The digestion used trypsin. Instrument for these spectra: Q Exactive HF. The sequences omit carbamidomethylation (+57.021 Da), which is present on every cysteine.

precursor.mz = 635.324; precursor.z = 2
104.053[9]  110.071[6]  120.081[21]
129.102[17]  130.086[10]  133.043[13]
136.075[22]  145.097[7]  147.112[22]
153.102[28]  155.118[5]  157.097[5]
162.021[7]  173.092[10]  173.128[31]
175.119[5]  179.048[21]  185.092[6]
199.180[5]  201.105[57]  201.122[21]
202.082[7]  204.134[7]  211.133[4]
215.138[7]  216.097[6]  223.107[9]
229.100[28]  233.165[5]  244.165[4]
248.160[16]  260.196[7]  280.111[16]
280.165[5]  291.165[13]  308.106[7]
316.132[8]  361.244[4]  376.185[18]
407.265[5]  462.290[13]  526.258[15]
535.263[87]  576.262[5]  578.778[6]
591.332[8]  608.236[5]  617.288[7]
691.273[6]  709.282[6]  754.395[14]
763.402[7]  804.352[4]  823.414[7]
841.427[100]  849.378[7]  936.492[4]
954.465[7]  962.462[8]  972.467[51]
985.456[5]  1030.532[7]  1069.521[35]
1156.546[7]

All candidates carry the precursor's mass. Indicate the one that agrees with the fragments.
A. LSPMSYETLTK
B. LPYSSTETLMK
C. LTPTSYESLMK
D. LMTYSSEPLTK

A: LSPMSYETLTK. Count of matched b and y ions: 13 for A, 3 for B, 4 for C and 5 for D.

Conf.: 99%
Fragment ions: y7 at 841.427 | y9++ at 535.263 | internal PM-CO at 201.105 | y8 at 972.467 | y9 at 1069.521 | a2 at 173.128 | internal PM at 229.100 | y1 at 147.112 | immonium Y at 136.075 | b2 at 201.122 | y1-H2O at 129.102 | y2 at 248.160 | y9-H2O++ at 526.258 | y6 at 754.395 | y4 at 462.290 | y1-NH3 at 130.086 | immonium M at 104.053 | internal SPM at 316.132 | y5 at 591.332 | y8-H2O at 954.465 | internal TL at 215.138 | y10 at 1156.546 | y7-H2O at 823.414 | internal PMSYET at 709.282 | y10++ at 578.778 | internal SP at 185.092 | internal SP-CO at 157.097 | internal PMSYE at 608.236 | b3-H2O at 280.165 | y3 at 361.244